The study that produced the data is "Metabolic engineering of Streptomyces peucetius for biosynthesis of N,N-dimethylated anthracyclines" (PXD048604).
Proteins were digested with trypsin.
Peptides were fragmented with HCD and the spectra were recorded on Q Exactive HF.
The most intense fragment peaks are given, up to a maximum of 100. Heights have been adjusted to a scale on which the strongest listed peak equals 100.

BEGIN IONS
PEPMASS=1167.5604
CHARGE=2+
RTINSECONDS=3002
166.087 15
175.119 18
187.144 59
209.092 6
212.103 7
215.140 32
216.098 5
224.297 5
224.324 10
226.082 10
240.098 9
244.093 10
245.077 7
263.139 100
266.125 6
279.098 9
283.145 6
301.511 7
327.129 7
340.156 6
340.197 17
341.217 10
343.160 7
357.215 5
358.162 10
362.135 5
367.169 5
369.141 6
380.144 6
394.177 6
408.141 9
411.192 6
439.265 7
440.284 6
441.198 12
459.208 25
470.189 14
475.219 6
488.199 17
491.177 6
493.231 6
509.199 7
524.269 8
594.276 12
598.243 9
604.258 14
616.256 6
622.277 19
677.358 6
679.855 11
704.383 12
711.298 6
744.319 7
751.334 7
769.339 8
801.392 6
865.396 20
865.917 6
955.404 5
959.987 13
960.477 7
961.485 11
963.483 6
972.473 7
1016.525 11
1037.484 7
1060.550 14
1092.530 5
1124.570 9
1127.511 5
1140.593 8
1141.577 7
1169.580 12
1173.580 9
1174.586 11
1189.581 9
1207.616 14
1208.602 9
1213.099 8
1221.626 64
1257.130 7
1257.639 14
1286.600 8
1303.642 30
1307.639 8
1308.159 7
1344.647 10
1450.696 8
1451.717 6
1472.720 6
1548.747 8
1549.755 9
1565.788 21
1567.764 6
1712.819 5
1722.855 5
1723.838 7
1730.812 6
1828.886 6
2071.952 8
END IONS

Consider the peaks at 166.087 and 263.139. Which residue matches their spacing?
Delta = 97.052; match: proline (P) (residue mass 97.053).

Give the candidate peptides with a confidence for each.
TLEDYFPNKVHQQEVNEPF
Estimated confidence: very high

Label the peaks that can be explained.
166.087 y1
187.144 a2
215.140 b2
263.139 y2
340.197 int PNK
343.160 int EVN
358.162 int LED
408.141 int EDY
439.265 int PNKV
441.198 b4-H2O
459.208 b4
594.276 a5
604.258 b5-H2O
622.277 b5
704.383 int PNKVHQ
751.334 b6-H2O
769.339 b6
865.396 b14 2+
1127.511 y9
1189.581 b10-H2O
1207.616 b10
1344.647 b11
1450.696 y12-H2O
1451.717 y12-NH3
1472.720 b12
1548.747 y13-NH3
1549.755 y13-NH3 isotope
1565.788 y13
1712.819 y14
1828.886 b15
2071.952 b17

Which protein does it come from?
Small ribosomal subunit protein uS9 (rpsI, A0ABY6IA84), residues 73 to 91.

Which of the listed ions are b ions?
b2, b4, b5, b6, b10, b11, b12, b14, b15 and b17.

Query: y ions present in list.
y1, y2, y9, y13 and y14.

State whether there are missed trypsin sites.
1 missed, following K9.